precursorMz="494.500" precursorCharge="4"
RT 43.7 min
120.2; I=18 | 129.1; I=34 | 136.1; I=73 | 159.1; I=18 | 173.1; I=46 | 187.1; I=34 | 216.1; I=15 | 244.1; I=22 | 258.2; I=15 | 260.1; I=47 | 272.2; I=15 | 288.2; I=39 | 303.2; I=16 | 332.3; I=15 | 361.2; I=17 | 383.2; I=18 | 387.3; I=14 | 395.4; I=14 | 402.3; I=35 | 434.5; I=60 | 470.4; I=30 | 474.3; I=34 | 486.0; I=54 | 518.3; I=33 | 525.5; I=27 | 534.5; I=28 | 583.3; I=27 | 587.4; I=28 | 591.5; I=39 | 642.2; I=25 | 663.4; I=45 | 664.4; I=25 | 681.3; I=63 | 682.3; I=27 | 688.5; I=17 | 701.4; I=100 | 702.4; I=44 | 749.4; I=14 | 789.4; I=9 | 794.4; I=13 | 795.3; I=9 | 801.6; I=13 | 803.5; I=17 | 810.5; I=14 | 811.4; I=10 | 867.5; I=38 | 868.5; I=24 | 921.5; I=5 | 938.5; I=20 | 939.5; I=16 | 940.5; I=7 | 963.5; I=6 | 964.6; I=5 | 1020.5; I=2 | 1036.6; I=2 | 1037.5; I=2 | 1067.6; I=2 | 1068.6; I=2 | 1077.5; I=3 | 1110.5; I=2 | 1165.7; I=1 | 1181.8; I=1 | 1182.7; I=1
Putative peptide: KEEMYLNEAGFNFVRK
ID confidence: very strong, 99%
Modifications: none; Formula: C89H135N23O26S; Matched intensity: 50%; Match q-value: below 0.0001; Measured neutral mass: 1973.971 Da; Order taken from the database: K1-E2, N12-F13, R15-K16
Fragment assignments:
- 120.2: imm. F
- 129.1: y1-H2O
- 136.1: imm. Y
- 258.2: b2
- 303.2: y2
- 332.3: y5(2+) or b5-H2O(2+)
- 387.3: b3
- 402.3: y3
- 434.5: y7(2+)
- 518.3: b4
- 525.5: y9-H2O(2+)
- 534.5: y9(2+)
- 583.3: b10(2+)
- 591.5: y10(2+)
- 663.4: y5
- 664.4: y5 13C
- 681.3: b5
- 682.3: b5 13C
- 794.4: b6
- 795.3: b6 13C
- 810.5: y6
- 867.5: y7
- 868.5: y7 13C
- 921.5: y8-NH3
- 938.5: y8
- 1020.5: b8-NH3
- 1037.5: b8
- 1067.6: y9
- 1165.7: b10
- 1181.8: y10

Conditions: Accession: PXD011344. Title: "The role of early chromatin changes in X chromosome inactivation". The sample was obtained from Mus musculus. Sample conditions: strain: TX1072 female embryonic stem cell line or derived clone; material: embryonic stem cell nuclear extract; extract: anti-FLAG immunoprecipitation, on-bead digest. The digestion used trypsin. How were the spectra acquired? On Orbitrap Fusion, using HCD. Fragments were measured at unit resolution, so match them within 0.5 m/z.